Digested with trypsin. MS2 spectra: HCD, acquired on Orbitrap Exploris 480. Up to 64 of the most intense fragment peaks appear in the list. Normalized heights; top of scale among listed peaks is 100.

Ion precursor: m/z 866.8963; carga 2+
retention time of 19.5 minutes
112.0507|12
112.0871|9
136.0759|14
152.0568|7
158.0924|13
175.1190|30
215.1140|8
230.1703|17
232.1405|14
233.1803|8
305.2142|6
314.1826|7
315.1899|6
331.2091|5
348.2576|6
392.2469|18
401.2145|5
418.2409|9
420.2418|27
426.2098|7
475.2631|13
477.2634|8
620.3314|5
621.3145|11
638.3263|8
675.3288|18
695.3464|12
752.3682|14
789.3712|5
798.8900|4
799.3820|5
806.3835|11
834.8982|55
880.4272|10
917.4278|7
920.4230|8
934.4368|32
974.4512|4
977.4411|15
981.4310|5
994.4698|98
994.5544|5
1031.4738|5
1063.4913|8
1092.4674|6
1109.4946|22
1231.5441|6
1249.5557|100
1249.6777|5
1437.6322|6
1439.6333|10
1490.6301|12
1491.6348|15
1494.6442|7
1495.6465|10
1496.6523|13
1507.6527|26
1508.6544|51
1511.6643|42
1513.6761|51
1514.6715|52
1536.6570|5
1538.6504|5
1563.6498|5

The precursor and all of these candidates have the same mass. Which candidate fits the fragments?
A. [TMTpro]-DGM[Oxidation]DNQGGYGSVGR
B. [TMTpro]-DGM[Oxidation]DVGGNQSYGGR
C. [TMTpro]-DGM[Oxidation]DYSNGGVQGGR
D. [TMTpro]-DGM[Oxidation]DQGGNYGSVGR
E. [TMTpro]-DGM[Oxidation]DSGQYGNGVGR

Option A. Counting the matched b and y ions gives 14 for A, 6 for B, 6 for C, 12 for D and 8 for E.

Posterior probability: 99%
Annotation: 1249.5557 = y(13)-64 | 994.4698 = y(10) | 834.8982 = precursor-64^2 | 175.1190 = y(1) | 420.2418 = b(1) | 1109.4946 = y(11) | 675.3288 = b(4)-64 | 392.2469 = a(1) | 977.4411 = y(10)-17 | 752.3682 = y(8) | 232.1405 = y(2) | 136.0759 = imm Y | 158.0924 = y(1)-17 | 475.2631 = y(5) | 695.3464 = y(7) | 880.4272 = y(9) | 418.2409 = y(4) | 112.0871 = imm R-17 | 215.1140 = y(2)-17 | 477.2634 = b(2) | 638.3263 = y(6) | 314.1826 = y(3)-17 | 917.4278 = b(6)-64 | 305.2142 = cleaved tag | 1092.4674 = y(11)-17 | 1031.4738 = b(8)-64 | 789.3712 = b(5)-64 | 331.2091 = y(3) | 401.2145 = y(4)-17 | 981.4310 = b(6) | 974.4512 = b(7)-64